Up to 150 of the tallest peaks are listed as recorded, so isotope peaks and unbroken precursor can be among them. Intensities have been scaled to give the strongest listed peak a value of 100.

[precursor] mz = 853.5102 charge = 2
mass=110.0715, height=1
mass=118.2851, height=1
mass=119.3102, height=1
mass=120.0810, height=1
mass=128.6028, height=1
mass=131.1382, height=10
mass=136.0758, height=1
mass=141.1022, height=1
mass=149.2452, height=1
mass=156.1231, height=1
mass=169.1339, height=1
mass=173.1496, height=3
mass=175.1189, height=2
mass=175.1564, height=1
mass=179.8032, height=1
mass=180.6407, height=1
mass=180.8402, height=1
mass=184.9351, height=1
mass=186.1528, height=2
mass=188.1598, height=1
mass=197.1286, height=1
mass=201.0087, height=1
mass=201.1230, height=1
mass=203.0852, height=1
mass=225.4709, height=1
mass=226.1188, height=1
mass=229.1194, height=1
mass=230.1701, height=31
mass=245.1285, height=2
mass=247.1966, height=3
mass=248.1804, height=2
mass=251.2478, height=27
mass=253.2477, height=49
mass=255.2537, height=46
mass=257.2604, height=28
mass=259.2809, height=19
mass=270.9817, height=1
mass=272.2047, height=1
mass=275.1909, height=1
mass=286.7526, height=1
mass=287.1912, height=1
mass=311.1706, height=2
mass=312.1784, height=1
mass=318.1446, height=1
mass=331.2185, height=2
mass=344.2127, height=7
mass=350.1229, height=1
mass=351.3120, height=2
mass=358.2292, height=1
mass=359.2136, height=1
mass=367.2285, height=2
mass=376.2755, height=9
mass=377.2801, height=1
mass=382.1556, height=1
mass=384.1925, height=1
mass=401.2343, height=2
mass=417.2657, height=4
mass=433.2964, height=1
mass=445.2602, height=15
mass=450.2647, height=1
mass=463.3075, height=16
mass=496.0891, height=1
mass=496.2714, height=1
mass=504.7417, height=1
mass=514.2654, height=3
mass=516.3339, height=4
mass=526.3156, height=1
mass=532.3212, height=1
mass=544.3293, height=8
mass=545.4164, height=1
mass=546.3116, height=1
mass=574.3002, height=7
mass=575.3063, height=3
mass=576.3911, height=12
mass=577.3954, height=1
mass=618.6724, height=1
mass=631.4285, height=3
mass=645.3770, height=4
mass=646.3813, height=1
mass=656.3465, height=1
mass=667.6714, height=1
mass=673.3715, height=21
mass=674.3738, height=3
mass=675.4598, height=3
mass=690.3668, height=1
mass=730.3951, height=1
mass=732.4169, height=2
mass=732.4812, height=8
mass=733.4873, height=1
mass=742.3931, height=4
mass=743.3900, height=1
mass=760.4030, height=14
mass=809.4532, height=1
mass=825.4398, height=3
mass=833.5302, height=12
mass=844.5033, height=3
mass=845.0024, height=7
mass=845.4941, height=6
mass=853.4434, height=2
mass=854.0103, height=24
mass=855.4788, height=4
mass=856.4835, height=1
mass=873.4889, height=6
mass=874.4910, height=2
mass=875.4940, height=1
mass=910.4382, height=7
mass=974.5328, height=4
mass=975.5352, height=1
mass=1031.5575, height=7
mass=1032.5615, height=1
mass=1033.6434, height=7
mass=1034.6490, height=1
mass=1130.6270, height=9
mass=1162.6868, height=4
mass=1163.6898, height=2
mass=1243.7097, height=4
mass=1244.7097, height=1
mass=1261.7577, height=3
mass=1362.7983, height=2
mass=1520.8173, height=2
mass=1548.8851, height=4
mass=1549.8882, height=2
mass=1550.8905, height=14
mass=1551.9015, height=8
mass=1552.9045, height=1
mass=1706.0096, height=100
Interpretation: [TMT6plex]-NTVESITGVISK[TMT6plex]
Probability: 99%
Alternatives: nothing close
Modifications: a TMT 6/10/11-plex tag on the N-terminus and a TMT 6/10/11-plex tag on K12
Calculated mass: 1705.0027 Da
Mass error: +1.8 ppm
Matched intensity: 54%
Backbone bonds with an ion: 11 of 11
Neutral mass: 1705.006 Da
Order not shown by the fragments: none
Ion assignments: [(131.1382, "reporter"), (230.1701, "intact tag"), (344.2127, "b1"), (376.2755, "y1"), (377.2801, "y1 13C"), (417.2657, "y6²⁺"), (445.2602, "b2"), (463.3075, "y2"), (516.3339, "a3"), (526.3156, "b3-H2O"), (544.3293, "b3"), (576.3911, "y3"), (577.3954, "y3 13C"), (645.3770, "a4"), (646.3813, "a4 13C"), (656.3465, "b4-NH3"), (673.3715, "b4"), (674.3738, "b4 13C"), (675.4598, "y4"), (732.4812, "y5"), (733.4873, "y5 13C"), (742.3931, "b5-H2O"), (743.3900, "b5-H2O 13C"), (760.4030, "b5"), (833.5302, "y6"), (844.5033, "prec-H2O²⁺"), (845.0024, "prec-NH3²⁺"), (845.4941, "a6"), (855.4788, "b6-H2O"), (856.4835, "b6-H2O 13C"), (873.4889, "b6"), (874.4910, "b6 13C"), (875.4940, "b6 13C2"), (974.5328, "b7"), (975.5352, "b7 13C"), (1031.5575, "b8"), (1032.5615, "b8 13C"), (1033.6434, "y8"), (1034.6490, "y8 13C"), (1130.6270, "b9"), (1162.6868, "y9"), (1163.6898, "y9 13C"), (1243.7097, "b10"), (1244.7097, "b10 13C"), (1261.7577, "y10"), (1362.7983, "y11"), (1706.0096, "prec")]

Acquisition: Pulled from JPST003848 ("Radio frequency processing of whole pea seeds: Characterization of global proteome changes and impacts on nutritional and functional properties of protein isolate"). Taxon: Lathyrus oleraceus subsp. oleraceus. Conditions of this sample: material: seed protein isolate. Peptides were generated by digestion with trypsin. Acquisition instrument: Q Exactive.